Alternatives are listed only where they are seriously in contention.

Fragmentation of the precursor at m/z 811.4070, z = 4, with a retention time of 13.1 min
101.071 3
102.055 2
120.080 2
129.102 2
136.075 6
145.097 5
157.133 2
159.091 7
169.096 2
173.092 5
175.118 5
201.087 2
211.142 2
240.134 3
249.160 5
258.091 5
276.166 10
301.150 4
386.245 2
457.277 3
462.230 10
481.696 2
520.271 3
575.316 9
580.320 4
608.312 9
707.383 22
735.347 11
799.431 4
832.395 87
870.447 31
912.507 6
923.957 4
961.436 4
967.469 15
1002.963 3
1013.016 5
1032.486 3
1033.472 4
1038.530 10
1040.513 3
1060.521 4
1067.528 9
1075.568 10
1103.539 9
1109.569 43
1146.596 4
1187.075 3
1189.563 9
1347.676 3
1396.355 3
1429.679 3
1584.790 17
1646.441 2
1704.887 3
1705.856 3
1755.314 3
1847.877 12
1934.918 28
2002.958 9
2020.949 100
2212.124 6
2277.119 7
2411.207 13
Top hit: TAQIGHVYPAAISSFDRPLWAEPC(cam)LGETR
Probability: 99%
Modifications: carbamidomethylation on C24 | Elemental formula: C145H220N40O43S | Theoretical neutral mass: 3241.5979 Da | Error: +0.3 ppm | Share of listed intensity explained: 77% | Bond coverage: 20 of 28 | Stretches of unproven order: T1-A2, I4-H6, P9-A10, F15-D16, R17-L19, G26-E27
Peak annotations:
m/z 175.118: y1
m/z 276.166: y2
m/z 462.230: y4
m/z 575.316: y5
m/z 735.347: y6
m/z 832.395: y7
m/z 961.436: y8
m/z 1032.486: y9
m/z 1584.790: y13
m/z 923.957: y15 2+
m/z 967.469: y16 2+
m/z 2020.949: y17
m/z 1067.528: y18 2+
m/z 1187.075: y21 2+
m/z 173.092: b2
m/z 301.150: b3
m/z 608.312: b6
m/z 707.383: b7
m/z 870.447: b8
m/z 1038.530: b10
m/z 1109.569: b11
m/z 1013.016: b19 2+
m/z 2411.207: b22
m/z 2002.958: y17-H2O
m/z 145.097: a2
m/z 580.320: a6
m/z 169.096: internal-PA
m/z 201.087: internal-AE
m/z 211.142: internal-PL
m/z 240.134: internal-PAA
m/z 258.091: internal-PC(cam)
m/z 101.071: immonium Q
m/z 102.055: immonium E
m/z 120.080: immonium F
m/z 136.075: immonium Y
m/z 159.091: immonium W

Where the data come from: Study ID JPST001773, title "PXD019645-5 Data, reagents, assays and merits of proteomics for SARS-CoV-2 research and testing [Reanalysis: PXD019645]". The proteins were cleaved with trypsin. For these measurements the instrument was Orbitrap Fusion Lumos.